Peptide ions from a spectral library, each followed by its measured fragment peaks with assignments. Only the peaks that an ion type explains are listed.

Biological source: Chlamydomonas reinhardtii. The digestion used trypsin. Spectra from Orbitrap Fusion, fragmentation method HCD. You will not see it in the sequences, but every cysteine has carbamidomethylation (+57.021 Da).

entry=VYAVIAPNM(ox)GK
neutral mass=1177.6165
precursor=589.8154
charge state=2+
m/z	RA	ion
136.076	348	imm(Y)
235.144	750	a2
263.139	771	b2
334.176	777	b3
351.169	76	y3
405.248	151	a4
433.244	162	b4
447.260	78	internal-YAVI
498.268	399	y5-CH4SO
562.265	999	y5
569.304	193	y6-CH4SO
633.302	602	y6
682.389	121	y7-CH4SO
746.387	628	y7
845.454	192	y8
852.492	100	y9-CH4SO
916.492	485	y9
1015.499	84	b10-NH3
Probability: 0.99

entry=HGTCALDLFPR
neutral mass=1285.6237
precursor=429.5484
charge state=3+
m/z	RA	ion
110.071	172	imm(H)
120.081	185	imm(F)
175.119	240	y1
195.087	202	b2
201.123	249	internal-LD-CO
229.118	77	internal-LD
255.145	398	y2-NH3
272.171	345	y2
278.124	68	b3-H2O
296.135	132	b3
402.213	119	y3-NH3
419.240	392	y3
438.154	66	b4-H2O
456.166	580	b4
499.208	326	a5
509.192	93	b5-H2O
527.203	999	b5
532.324	541	y4
629.342	62	y5-H2O
647.351	990	y5
737.301	75	b7-H2O
755.314	207	b7
760.433	119	y6
Probability: 0.99

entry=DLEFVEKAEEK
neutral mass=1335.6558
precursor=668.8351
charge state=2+
m/z	RA	ion
129.102	174	y1-H2O
147.113	144	y1
201.123	999	a2
229.118	424	b2
276.155	148	y2
358.160	299	b3
490.258	155	y8^2
505.229	236	b4
545.774	213	y9-H2O^2
554.779	171	y9^2
604.330	178	y5
611.322	99	y10^2
733.373	308	y6
832.439	196	y7
979.509	322	y8
1108.547	392	y9
Probability: 0.99